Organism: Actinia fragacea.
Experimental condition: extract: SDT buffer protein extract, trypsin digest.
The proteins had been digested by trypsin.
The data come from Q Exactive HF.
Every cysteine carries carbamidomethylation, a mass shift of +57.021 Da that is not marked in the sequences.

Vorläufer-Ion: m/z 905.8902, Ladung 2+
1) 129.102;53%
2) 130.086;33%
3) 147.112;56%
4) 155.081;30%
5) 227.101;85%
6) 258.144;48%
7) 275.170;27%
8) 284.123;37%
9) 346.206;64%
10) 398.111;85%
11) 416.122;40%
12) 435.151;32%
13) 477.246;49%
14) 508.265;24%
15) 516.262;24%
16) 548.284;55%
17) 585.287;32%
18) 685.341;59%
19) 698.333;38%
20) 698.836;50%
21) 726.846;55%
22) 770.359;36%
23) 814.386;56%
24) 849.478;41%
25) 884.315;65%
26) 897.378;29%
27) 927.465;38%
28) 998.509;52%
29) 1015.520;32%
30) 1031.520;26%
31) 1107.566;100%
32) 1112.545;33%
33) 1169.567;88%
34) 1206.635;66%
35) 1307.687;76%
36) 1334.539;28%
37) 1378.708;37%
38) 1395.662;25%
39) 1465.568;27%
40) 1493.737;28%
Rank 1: CQ[Ammonia-loss]SGPEGNALEHAMAQK
Match confidence: 0.90
Lower-ranked matches: none
Molecular formula: C73H115N23O27S2; Intensity explained: 74%; Backbone bonds with an ion: 14 of 16; Order not fixed by the main ion series: C1-Q2, P5-E6
Peaks accounted for:
m/z 129.102: y1-H2O
m/z 130.086: y1-NH3
m/z 147.112: y1
m/z 155.081: internal-GP
m/z 227.101: internal-PE
m/z 258.144: y2-NH3
m/z 275.170: y2
m/z 284.123: internal-GPE
m/z 346.206: y3
m/z 398.111: b4-H2O
m/z 416.122: b4
m/z 477.246: y4
m/z 548.284: y5
m/z 585.287: y11^2
m/z 685.341: y6
m/z 698.333: y13^2
m/z 698.836: y13^2 isotope
m/z 726.846: y14^2
m/z 770.359: y15^2
m/z 814.386: y7
m/z 884.315: b9
m/z 897.378: parent-NH3^2
m/z 927.465: y8
m/z 998.509: y9
m/z 1112.545: y10
m/z 1169.567: y11
m/z 1334.539: b13
m/z 1395.662: y13
m/z 1465.568: b14